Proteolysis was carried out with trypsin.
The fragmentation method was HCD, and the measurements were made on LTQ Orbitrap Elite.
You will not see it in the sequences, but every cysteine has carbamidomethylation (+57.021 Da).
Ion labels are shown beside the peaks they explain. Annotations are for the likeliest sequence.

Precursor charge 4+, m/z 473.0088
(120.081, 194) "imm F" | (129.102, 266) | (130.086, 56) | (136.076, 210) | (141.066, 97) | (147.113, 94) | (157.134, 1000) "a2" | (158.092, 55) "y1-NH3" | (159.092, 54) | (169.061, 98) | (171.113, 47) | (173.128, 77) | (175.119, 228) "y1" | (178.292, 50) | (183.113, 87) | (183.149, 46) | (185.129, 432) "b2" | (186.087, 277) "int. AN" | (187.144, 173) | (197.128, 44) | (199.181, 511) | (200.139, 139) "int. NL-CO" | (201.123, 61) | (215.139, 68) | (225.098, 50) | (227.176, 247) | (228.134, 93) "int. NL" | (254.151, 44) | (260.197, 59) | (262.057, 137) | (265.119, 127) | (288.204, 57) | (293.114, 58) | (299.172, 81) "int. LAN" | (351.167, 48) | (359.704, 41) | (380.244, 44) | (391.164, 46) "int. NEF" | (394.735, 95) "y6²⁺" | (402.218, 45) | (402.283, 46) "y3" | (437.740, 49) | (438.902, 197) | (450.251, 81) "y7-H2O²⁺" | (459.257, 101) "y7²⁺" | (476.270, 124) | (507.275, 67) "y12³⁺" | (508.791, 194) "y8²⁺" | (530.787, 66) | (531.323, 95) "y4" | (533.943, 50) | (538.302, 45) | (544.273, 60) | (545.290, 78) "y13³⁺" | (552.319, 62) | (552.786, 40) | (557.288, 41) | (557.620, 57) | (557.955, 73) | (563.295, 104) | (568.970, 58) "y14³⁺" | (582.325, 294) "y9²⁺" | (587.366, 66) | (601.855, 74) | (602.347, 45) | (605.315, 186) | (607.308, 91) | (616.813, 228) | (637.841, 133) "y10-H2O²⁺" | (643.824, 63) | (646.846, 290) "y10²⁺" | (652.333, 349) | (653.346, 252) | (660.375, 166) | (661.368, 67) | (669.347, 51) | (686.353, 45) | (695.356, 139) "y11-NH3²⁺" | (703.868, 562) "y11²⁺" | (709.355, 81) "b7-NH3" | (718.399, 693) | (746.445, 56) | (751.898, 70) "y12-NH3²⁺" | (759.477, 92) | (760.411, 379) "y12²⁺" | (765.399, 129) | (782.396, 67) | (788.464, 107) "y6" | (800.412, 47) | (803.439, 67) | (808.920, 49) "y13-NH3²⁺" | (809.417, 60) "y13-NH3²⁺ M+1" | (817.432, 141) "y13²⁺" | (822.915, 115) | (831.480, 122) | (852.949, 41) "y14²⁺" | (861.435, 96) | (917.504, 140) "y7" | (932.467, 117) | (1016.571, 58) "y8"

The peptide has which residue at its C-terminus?
R, that is, arginine.

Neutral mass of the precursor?
From (m/z − 1.00728) × 4 we get 1888.006 Da.

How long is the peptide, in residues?
The peptide has 16 residues.

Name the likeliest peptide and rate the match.
ALANLNEFVEKEEVKR [99%]

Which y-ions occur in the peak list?
y1, y3, y4, y6, y7, y8, y9, y10, y11, y12, y13 and y14.

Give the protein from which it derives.
Protein tyrosine phosphatase domain-containing protein 1 (Ptpdc1, Q6NZK8), residues 592 to 607.

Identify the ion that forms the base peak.
The m/z 157.134 peak is a2, meaning the first 2 residues (AL), charge 1+, minus CO.